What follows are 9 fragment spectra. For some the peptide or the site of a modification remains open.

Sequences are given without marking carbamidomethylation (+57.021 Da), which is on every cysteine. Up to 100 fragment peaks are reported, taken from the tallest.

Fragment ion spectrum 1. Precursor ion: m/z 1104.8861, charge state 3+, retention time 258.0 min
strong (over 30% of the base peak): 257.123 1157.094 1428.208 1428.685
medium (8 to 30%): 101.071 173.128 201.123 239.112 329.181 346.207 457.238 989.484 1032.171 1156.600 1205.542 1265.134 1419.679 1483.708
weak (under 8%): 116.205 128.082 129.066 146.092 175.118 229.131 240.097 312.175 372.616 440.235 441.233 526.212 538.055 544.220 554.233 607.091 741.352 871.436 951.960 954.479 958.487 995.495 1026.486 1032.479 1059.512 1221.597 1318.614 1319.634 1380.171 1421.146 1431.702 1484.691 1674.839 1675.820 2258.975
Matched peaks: 175.118 [y(1)], 312.175 [y(2)], 440.235 [y(3)], 871.436 [y(7)], 958.487 [y(8)], 1205.542 [y(10)], 1318.614 [y(11)], 1431.702 [y(12)], 951.960 [y(16)++], 1157.094 [y(20)++], 1221.597 [y(21)++], 1265.134 [y(22)++], 1380.171 [y(24)++], 1428.685 [y(25)++], 201.123 [b(2)], 329.181 [b(3)], 457.238 [b(4)], 1419.679 [y(25)-H2O++], 1483.708 [y(26)-H2O++], 173.128 [a(2)], 257.123 [int QQ], 544.220 [int PTESE], 101.071 [Imm-Q]
Likeliest peptide: TVQQPTESEPVTIN(deam)IQDLLSCSNFAVQHR (possible) or TVQQPTESEPVTINIQ(deam)DLLSCSNFAVQHR (unlikely)

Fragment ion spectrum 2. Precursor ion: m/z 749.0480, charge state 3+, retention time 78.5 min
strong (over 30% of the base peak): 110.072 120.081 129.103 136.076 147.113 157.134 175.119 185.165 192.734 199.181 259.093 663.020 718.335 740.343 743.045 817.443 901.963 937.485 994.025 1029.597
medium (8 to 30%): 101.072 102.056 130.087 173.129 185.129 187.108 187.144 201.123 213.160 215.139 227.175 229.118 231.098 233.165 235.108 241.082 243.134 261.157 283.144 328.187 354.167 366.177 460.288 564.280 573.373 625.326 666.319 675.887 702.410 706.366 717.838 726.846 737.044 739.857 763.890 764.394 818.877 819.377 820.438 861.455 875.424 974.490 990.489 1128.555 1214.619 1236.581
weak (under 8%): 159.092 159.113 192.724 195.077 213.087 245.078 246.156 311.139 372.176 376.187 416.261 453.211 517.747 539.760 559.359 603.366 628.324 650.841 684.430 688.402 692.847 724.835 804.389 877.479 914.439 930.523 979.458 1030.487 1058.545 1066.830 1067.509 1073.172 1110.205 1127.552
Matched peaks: 175.119 [y(1)], 603.366 [y(5)], 861.455 [y(7)], 990.489 [y(8)], 1127.552 [y(9)], 564.280 [y(9)++], 763.890 [y(12)++], 820.438 [y(13)++], 901.963 [y(14)++], 937.485 [y(15)++], 625.326 [y(15)+++], 994.025 [y(16)++], 663.020 [y(16)+++], 1058.545 [y(17)++], 259.093 [b(2)], 372.176 [b(3)], 628.324 [b(10)++], 692.847 [b(11)++], 979.458 [b(16)++], 241.082 [b(2)-H2O], 354.167 [b(3)-H2O], 102.056 [a(1)], 231.098 [a(2)], 743.045 [precursor-H2O+++], 110.072 [Imm-H], 136.076 [Imm-Y], 764.394 [y(12)++ M+1]
Likeliest peptide: EELAYLRKN(deam)HEEEMLALR (confident)

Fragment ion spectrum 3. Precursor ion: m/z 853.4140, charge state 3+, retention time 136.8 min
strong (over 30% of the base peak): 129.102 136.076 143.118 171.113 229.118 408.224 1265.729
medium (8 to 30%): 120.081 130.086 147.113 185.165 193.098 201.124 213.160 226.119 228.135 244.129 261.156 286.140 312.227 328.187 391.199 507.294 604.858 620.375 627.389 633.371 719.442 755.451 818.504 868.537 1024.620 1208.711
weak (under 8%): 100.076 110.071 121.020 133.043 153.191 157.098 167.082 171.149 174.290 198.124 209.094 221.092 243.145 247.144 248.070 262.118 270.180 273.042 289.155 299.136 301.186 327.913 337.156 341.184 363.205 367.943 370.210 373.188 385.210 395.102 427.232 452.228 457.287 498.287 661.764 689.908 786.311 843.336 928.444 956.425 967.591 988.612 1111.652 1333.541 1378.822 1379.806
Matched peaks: 147.113 [y(1)], 261.156 [y(2)], 408.224 [y(3)], 507.294 [y(4)], 620.375 [y(5)], 719.442 [y(6)], 818.504 [y(7)], 988.612 [y(9)], 171.113 [b(2)], 228.135 [b(3)], 391.199 [b(4)], 129.102 [y(1)-H2O], 130.086 [y(1)-NH3], 243.145 [y(2)-H2O], 244.129 [y(2)-NH3], 373.188 [b(4)-H2O], 143.118 [a(2)], 363.205 [a(4)], 157.098 [int VG], 185.165 [int LV-CO], 193.098 [int GY-CO], 213.160 [int LV], 221.092 [int GY], 247.144 [int VF], 248.070 [int SC], 262.118 [int FN], 270.180 [int GLV], 286.140 [int DGL], 299.136 [int PSN], 312.227 [int LVV], 385.210 [int DGLV], 395.102 [int SCM(ox)], 427.232 [int PSNK], 120.081 [Imm-F], 133.043 [Imm-C(cam)], 136.076 [Imm-Y]
Likeliest peptide: AVGYSCM(ox)PSNKDEDGLVVLVFNK (confident)

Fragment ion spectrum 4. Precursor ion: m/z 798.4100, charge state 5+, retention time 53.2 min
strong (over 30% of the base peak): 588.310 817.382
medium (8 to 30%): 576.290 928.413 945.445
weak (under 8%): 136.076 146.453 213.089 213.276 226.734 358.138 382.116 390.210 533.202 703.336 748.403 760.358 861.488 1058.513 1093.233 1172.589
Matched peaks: 390.210 [y(4)], 588.310 [y(6)], 703.336 [y(7)], 760.358 [y(8)], 817.382 [y(9)], 945.445 [y(10)], 1058.513 [y(11)], 928.413 [y(10)-NH3], 213.089 [int DP], 358.138 [int QGGD], 136.076 [Imm-Y]
Likeliest peptide: NFAELARRGYYNGTKFHRIIKDFMIQGGDPTGTGR with an M+1 precursor (possible) or NFAELARRGYYN(deam)GTKFHRIIKDFMIQGGDPTGTGR (unlikely)

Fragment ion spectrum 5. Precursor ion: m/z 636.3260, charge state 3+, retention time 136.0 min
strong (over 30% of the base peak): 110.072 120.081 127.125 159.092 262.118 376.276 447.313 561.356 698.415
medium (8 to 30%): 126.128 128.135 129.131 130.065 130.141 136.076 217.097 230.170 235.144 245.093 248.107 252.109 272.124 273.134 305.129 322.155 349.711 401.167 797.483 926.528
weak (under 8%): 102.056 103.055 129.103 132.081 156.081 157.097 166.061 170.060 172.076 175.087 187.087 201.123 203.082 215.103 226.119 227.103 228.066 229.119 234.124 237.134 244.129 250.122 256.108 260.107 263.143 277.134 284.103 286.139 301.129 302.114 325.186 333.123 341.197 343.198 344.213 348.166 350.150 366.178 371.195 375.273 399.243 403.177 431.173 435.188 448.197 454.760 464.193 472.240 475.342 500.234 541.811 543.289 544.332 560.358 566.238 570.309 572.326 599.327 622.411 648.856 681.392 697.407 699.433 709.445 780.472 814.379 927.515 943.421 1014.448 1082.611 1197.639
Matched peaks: 698.415 [y(6)], 349.711 [y(6)++], 797.483 [y(7)], 399.243 [y(7)++], 926.528 [y(8)], 1082.611 [y(10)], 541.811 [y(10)++], 1197.639 [y(11)], 599.327 [y(11)++], 648.856 [y(12)++], 262.118 [b(2)], 448.197 [b(3)], 129.103 [y(1)-H2O], 341.197 [y(6)-NH3++], 454.760 [y(8)-H2O++], 245.093 [b(2)-NH3], 431.173 [b(3)-NH3], 234.124 [a(2)], 371.195 [int VDGV], 102.056 [Imm-E], 110.072 [Imm-H], 120.081 [Imm-F], 136.076 [Imm-Y], 159.092 [Imm-W]
Likeliest peptide: FNWYVDGVEVHNAKTK (probable)

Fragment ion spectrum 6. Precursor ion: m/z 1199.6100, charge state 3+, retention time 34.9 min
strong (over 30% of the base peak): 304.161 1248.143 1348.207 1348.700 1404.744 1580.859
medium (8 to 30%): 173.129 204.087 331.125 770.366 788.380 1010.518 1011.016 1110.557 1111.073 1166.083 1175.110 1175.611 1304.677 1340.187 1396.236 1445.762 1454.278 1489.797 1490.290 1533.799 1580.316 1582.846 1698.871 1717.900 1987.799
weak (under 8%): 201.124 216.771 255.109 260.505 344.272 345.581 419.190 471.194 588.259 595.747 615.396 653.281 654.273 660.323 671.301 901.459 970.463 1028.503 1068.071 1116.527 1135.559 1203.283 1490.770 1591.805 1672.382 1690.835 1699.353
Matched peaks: 304.161 [y(2)], 419.190 [y(3)], 660.323 [y(5)], 1580.859 [y(13)], 1717.900 [y(14)], 1010.518 [y(17)++], 1110.557 [y(19)++], 1248.143 [y(21)++], 1304.677 [y(22)++], 1348.207 [y(23)++], 1404.744 [y(24)++], 1454.278 [y(25)++], 1489.797 [y(26)++], 201.124 [b(2)], 788.380 [b(8)], 901.459 [b(9)], 1690.835 [b(16)], 1166.083 [y(20)-NH3++], 1396.236 [y(24)-NH3++], 1445.762 [y(25)-NH3++], 671.301 [b(7)-H2O], 770.366 [b(8)-H2O], 1580.316 [b(29)-H2O++], 173.129 [a(2)], 331.125 [int TND], 1011.016 [y(17)++ M+1], 1348.700 [y(23)++ M+1], 1490.290 [y(26)++ M+1]
Likeliest peptide: SITNDSAVLSLFQSINGMHPQLLELLNQLDER with an M+1 precursor (possible) or SITNDSAVLSLFQSIN(deam)GMHPQLLELLNQLDER (unlikely)

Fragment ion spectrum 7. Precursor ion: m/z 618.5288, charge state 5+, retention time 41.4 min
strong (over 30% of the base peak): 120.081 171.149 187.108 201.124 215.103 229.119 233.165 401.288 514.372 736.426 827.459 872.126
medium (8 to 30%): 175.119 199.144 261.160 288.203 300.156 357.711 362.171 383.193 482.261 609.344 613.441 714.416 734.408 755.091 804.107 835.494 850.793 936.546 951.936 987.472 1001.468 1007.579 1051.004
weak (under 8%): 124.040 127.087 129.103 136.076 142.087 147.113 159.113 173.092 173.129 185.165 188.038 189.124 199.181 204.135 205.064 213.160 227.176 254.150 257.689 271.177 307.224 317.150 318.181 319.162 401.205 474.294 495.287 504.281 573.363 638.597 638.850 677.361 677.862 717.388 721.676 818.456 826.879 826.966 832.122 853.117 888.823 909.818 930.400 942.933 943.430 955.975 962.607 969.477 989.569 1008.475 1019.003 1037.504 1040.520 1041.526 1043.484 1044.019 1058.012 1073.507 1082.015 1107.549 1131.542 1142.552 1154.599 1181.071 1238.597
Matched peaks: 175.119 [y(1)], 288.203 [y(2)], 401.288 [y(3)], 514.372 [y(4)], 257.689 [y(4)++], 613.441 [y(5)], 307.224 [y(5)++], 962.607 [y(8)], 717.388 [y(17)+++], 755.091 [y(18)+++], 804.107 [y(19)+++], 853.117 [y(20)+++], 872.126 [y(21)+++], 909.818 [y(22)+++], 215.103 [b(2)], 362.171 [b(3)], 1238.597 [b(20)++], 271.177 [y(2)-NH3], 187.108 [a(2)], 171.149 [int VV-CO], 185.165 [int VL-CO], 199.144 [int VV], 199.181 [int LL-CO], 205.064 [int GM(ox)], 213.160 [int VL], 227.176 [int LL], 233.165 [int FL-CO], 261.160 [int FL], 318.181 [int FLG], 120.081 [Imm-F], 136.076 [Imm-Y]
Likeliest peptide: DVFLGM(ox)FLYEYARRHPDYSVVLLLR (confident)

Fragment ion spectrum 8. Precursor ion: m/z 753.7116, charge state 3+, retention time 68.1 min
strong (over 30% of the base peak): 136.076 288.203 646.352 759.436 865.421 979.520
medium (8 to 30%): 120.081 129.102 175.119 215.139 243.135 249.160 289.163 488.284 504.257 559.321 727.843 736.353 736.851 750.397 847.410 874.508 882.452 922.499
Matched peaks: 175.119 [y(1)], 288.203 [y(2)], 488.284 [y(4)], 559.321 [y(5)], 646.352 [y(6)], 759.436 [y(7)], 922.499 [y(8)], 979.520 [y(9)], 504.257 [b(4)], 750.397 [b(6)], 865.421 [b(7)], 847.410 [b(7)-H2O], 215.139 [int EL-CO], 243.135 [int EL], 120.081 [Imm-F], 136.076 [Imm-Y]
Likeliest peptide: EAFRVFDKDGNGYISAAELR with an M+1 precursor (probable)

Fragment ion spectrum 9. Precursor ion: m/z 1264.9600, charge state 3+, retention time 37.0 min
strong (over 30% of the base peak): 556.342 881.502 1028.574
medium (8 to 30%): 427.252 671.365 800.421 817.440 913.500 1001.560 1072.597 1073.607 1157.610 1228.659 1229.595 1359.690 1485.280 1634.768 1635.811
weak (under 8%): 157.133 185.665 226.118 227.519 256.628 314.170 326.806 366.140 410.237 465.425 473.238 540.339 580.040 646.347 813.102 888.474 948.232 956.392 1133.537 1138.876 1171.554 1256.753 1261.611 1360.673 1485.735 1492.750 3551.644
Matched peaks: 556.342 [y(5)], 671.365 [y(6)], 881.502 [y(8)], 1028.574 [y(9)], 1157.610 [y(10)], 1228.659 [y(11)], 1359.690 [y(12)], 1634.768 [y(15)], 314.170 [b(3)], 427.252 [b(4)], 540.339 [b(5)], 817.440 [b(7)], 1001.560 [b(9)], 1072.597 [b(10)], 800.421 [b(7)-NH3], 913.500 [b(8)-NH3], 157.133 [a(2)], 226.118 [int PQ], 410.237 [int PQLA], 473.238 [int FPLD], 1073.607 [b(10) M+1]
Likeliest peptide: ALELLNYLAALN(deam)DDGDLTELGSMMAEFPLDPQLAK (likely) or ALELLNYLAALNDDGDLTELGSMMAEFPLDPQLAK with an M+1 precursor (unlikely)

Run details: In terms of species, the sample is from Homo sapiens. Digest: trypsin. Fragmentation type: HCD.